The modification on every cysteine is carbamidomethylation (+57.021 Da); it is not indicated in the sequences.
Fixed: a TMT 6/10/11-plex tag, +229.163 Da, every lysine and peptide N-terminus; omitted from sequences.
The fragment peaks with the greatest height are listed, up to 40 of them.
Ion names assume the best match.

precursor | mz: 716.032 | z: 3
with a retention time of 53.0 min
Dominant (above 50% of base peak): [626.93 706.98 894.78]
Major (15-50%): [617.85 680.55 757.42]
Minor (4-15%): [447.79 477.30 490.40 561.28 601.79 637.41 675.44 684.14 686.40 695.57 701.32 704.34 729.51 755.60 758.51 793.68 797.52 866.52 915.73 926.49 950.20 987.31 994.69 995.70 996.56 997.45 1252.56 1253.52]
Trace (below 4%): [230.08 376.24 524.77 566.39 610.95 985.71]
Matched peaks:
376.24 → y1
477.30 → y2
637.41 → y3
797.52 → y4
926.49 → y5
1252.56 → y9
626.93 → y9^2
695.57 → y10^2
793.68 → y12^2
915.73 → y14^2
561.28 → b3
757.42 → b5
894.78 → b6
447.79 → b6^2
524.77 → b8^2
675.44 → b11^2
755.60 → b12^2
617.85 → y9-18^2
686.40 → y10-18^2
566.39 → b9-18^2
601.79 → b10-18^2
729.51 → a5
866.52 → a6
758.51 → b5+i
1253.52 → y9+i
Top hit: SPFPVHPGTAECCTK
Estimated probability: 99%
Alternative assignments: none close
Modified residues: only the fixed ones; Molecular formula: C88[13C]8H150N22[15N]2O27S2; Calculated monoisotopic mass: 2145.0753 Da; Share of listed intensity explained: 68%; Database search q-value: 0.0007; Protein match: Vitamin D-binding protein (GC, P02774); Location: 100-114

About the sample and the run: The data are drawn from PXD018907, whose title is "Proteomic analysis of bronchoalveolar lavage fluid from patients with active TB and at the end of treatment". organism=Homo sapiens. BALF supernatant filtered, concentrated, albumin/IgG depleted, acetone precipitated, FASP trypsin digestion, TMT 10-plex labelling, pooled, C18 StageTip high-pH fractionation (10 fractions); nanoLC C18, Orbitrap Fusion Lumos, positive DDA SPS-MS3. Sample details: material: bronchoalveolar lavage fluid supernatant; mixed groups: active TB pretreatment and end of treatment in one TMT set; extract: albumin and IgG depleted, C18 StageTip fractionated peptides; fraction: fraction 6. Enzymatic digestion was performed using trypsin. Mass spectrometer: Orbitrap Fusion Lumos. Fragmentation method: CID. MS2 resolution: low (0.5 m/z tolerance).